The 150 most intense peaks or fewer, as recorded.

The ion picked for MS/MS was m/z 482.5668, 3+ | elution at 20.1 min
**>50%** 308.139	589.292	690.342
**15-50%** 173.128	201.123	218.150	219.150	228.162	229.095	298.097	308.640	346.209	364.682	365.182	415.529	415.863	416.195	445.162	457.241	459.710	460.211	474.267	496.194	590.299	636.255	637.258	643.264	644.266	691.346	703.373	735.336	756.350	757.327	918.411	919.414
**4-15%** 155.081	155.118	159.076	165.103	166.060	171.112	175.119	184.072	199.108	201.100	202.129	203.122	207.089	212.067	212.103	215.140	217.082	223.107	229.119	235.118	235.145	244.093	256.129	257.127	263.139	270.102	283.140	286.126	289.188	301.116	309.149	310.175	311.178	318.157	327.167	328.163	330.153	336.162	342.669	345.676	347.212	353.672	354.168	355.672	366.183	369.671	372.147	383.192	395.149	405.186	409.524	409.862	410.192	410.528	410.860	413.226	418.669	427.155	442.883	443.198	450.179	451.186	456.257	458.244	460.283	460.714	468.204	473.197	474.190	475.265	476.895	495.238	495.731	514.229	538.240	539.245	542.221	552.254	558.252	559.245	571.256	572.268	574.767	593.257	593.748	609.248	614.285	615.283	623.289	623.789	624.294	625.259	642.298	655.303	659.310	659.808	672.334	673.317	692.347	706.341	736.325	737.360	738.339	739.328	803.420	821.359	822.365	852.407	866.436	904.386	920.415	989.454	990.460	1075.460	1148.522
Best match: TPHC[+57.0215]FLTDQGAAK, very strong, 99%
Elemental formula: C62H96N18O20S | Calculated monoisotopic mass: 1444.6769 Da | Precursor mass error: +1.2 ppm | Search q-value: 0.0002 | Neutral mass: 1444.679 Da | Residues whose order the peaks leave open: T1-P2, H3-C4, A12-K13
Assignments: a2 171.112, b2 199.108, y2-NH3 201.123, y2-NH3 iso1 202.129, y2 218.150, y3 289.188, internal-DQG 301.116, b3-H2O 318.157, internal-QGAA 328.163, y7²⁺ 345.676, y4 346.209, y4 iso1 347.212, b6-H2O²⁺ 369.671, internal-PHC[+57.0215] 395.149, internal-HC[+57.0215]F 445.162, y5-NH3 457.241, y5-NH3 iso1 458.244, a4 468.204, y5 474.267, p-NH3³⁺ 476.895, b4 496.194, internal-PHC[+57.0215]F 542.221, internal-HC[+57.0215]FL 558.252, y6-NH3 572.268, y6 589.292, y6 iso1 590.299, y11-H2O²⁺ 615.283, b5-H2O 625.259, b5 643.264, b5 iso1 644.266, internal-PHC[+57.0215]FL 655.303, y7-H2O 672.334, y7-NH3 673.317, y7 690.342, y7 iso1 691.346, y7 iso2 692.347, b6-H2O 738.339, b6 756.350, y8 803.420

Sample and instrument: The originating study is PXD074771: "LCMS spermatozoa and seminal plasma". Sampled organism(s): Equus caballus. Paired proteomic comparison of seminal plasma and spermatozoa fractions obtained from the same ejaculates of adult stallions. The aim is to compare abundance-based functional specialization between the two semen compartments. The sample: material: spermatozoa (semen pellet). Cleaved with trypsin. MS instrument: Q Exactive HF | fragmentation: HCD.